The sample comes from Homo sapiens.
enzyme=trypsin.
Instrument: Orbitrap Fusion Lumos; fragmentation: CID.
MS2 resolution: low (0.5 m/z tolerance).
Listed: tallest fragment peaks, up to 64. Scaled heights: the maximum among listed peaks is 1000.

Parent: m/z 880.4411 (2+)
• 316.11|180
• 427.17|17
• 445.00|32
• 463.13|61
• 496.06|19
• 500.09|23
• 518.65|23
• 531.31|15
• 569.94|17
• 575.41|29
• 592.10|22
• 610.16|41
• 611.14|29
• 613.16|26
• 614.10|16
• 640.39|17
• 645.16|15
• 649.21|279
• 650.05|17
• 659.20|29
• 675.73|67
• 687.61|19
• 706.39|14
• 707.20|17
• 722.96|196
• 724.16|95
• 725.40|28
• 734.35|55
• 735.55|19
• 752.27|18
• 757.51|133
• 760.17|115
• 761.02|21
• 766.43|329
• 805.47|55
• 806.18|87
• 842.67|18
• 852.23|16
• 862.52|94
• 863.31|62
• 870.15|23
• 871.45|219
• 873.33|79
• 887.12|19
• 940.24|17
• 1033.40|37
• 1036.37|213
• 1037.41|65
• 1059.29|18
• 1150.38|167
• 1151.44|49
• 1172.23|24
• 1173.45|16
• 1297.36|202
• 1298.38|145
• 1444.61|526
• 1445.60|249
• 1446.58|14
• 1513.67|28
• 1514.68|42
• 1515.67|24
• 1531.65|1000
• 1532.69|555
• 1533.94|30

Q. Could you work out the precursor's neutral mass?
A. A neutral mass of 1758.868 Da follows from (m/z − 1.00728) × 2.

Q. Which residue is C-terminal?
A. L/I, that is, leucine or isoleucine.

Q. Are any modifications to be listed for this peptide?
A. Yes, it carries a TMT 6/10/11-plex tag on the N-terminus.

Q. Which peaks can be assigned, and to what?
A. 316.11 [y3], 463.13 [y4], 610.16 [y5], 760.17 [b5], 873.33 [b6], 1036.37 [b7], 1150.38 [b8], 1297.36 [b9], 1444.61 [b10], 1531.65 [b11], 592.10 [y5-H2O], 1513.67 [b11-H2O], 1514.68 [b11-NH3], 871.45 [precursor-H2O++], 761.02 [b5 13C], 1037.41 [b7 13C], 1151.44 [b8 13C], 1298.38 [b9 13C], 1445.60 [b10 13C], 1515.67 [b11-NH3 13C], 1532.69 [b11 13C]

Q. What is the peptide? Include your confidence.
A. [+229.1629]-ATENDIYNFFSPL [very strong, 99%]

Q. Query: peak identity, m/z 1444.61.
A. m/z 1444.61 is b10: the first 10 residues (ATENDIYNFF), charge 1+.

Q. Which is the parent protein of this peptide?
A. Heterogeneous nuclear ribonucleoprotein H (HNRNPH1, P31943), residues 300 to 312; it is shared, with other genes numbering 2.